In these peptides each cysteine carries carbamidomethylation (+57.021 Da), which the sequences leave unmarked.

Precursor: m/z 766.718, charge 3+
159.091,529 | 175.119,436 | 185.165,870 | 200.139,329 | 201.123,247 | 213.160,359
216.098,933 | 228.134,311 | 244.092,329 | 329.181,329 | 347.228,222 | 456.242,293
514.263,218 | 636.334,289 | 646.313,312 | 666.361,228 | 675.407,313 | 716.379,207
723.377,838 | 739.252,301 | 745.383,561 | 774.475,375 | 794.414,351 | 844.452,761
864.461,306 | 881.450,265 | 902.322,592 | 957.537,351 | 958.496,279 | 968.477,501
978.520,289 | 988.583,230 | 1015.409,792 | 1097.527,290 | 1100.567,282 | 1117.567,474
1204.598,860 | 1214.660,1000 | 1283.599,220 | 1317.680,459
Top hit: no reliable match

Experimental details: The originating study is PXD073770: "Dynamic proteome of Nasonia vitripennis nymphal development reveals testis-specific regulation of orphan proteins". In terms of species, the sample is from Nasonia vitripennis. The protease used was trypsin. Instrument for these spectra: Q Exactive HF.